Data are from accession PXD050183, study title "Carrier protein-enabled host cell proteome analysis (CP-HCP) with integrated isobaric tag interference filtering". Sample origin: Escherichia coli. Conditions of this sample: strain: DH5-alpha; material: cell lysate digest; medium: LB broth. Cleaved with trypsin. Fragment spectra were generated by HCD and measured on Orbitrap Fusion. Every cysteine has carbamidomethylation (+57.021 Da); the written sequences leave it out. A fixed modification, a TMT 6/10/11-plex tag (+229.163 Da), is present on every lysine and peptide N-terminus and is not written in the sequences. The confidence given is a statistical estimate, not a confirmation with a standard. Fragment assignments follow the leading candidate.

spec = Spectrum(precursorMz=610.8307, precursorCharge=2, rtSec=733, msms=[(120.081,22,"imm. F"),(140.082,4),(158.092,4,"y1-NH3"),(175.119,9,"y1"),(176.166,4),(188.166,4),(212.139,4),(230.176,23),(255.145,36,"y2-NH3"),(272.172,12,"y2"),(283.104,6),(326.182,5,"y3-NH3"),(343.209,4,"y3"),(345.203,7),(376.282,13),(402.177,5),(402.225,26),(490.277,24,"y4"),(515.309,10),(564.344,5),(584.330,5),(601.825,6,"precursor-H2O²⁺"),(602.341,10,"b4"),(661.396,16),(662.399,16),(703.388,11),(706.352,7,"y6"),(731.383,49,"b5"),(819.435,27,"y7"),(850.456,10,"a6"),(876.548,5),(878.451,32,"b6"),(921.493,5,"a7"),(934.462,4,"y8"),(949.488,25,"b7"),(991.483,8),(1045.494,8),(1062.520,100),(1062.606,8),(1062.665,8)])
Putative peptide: GDISEFAPR - 99%
Molecular formula: C51[13C]4H86N13[15N]O17
Theoretical neutral mass: 1219.6400 Da
Precursor mass error: +5.6 ppm
Matched intensity: 50%
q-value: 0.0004
Protein match: Polyribonucleotide nucleotidyltransferase (pnp, Q8X9M3)
Protein positions: 546-554
Protein's organism: Escherichia coli
Residues whose order the peaks leave open: none